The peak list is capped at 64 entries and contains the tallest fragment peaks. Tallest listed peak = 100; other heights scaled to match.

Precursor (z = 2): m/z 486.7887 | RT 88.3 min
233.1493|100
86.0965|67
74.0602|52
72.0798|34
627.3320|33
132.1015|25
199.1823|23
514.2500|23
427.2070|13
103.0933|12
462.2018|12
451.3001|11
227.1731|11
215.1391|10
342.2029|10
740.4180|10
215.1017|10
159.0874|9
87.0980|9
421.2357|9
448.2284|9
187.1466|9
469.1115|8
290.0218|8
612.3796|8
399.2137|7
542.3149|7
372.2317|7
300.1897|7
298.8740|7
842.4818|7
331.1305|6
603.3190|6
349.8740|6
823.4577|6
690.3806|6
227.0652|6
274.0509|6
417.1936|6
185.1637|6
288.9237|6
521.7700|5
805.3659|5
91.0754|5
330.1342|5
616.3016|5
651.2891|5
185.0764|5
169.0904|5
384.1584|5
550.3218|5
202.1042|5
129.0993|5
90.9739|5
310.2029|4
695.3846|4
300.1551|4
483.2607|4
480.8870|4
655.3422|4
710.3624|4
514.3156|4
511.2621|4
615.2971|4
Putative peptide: IIDVDAITL (prob. 0.90)
Mods: none | Chemical formula: C44H77N9O15 | Calculated monoisotopic mass: 971.5539 Da | Explained intensity: 54% | Bond coverage: 5 of 8 | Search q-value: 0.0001 | Protein match: D-3-phosphoglycerate dehydrogenase (serA, I3R8R4) | Protein positions: 517-525 | Protein's organism: Haloferax mediterranei
Assignments:
72.08,immonium V
74.06,immonium T
86.10,immonium L/I
132.10,y(1)
199.18,a(2)
215.10,internal DV
215.14,y(2)-H2O
227.17,b(2)
233.15,y(2)
300.16,internal DAI
342.20,b(3)
627.33,b(6)
740.42,b(7)
823.46,b(8)-H2O

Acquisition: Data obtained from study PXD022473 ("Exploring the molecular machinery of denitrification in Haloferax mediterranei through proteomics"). The material is from Haloferax mediterranei ATCC 33500. Recorded for this sample: strain: R-4 (ATCC 33500); material: membrane fraction (detergent micelles); genotype: wild type; treatment: anaerobic with 50 mM nitrate (denitrifying); time: 6 days anaerobic incubation; medium: 20% salt water with 0.5% yeast extract; extract: Triton X-100 solubilised membrane proteins; method: reversed-phase peptide LC, positive ESI QTOF, Auto MS/MS. Protease for the digest: trypsin. Precursor fragmentation: CID.